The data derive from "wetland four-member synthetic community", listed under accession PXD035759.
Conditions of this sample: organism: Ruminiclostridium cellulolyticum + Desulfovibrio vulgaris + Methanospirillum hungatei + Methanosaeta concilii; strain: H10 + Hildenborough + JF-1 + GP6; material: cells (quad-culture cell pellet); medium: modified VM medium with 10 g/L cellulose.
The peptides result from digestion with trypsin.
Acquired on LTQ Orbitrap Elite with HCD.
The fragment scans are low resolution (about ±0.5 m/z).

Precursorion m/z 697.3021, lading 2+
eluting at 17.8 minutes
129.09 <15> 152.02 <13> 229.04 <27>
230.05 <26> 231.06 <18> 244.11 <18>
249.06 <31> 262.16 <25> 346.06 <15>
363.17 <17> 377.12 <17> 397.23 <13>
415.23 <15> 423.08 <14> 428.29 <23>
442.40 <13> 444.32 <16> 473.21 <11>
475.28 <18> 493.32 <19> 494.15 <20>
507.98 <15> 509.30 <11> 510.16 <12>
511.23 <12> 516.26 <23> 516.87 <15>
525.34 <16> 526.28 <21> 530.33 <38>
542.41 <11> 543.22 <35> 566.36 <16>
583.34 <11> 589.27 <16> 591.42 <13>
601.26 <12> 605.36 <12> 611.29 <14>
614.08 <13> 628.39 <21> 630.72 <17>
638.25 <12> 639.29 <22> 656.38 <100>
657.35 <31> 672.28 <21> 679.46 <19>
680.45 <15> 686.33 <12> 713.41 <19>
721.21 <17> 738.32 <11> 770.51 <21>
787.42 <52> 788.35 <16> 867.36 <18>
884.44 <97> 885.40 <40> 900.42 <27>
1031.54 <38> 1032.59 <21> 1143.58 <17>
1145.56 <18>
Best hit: KGNNEIGGNFNDD - 99%
Modifications: none | Chemical formula: C56H84N18O24 | Monoisotopic mass: 1392.5906 Da | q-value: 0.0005
Fragment matches: 656.38 b6 | 884.44 b9 | 885.40 b9 iso1 | 1031.54 b10 | 543.22 b5 | 249.06 y2 | 657.35 b6 iso1 | 639.29 b6-NH3 | 526.28 b5-NH3 | 770.51 b8 | 628.39 a6 | 1032.59 b10 iso1 | 713.41 b7 | 1145.56 b11 | 867.36 b9-NH3 | 363.17 y3 | 525.34 b5-H2O | 397.23 b4-NH3 | 510.16 y4 | 738.32 y7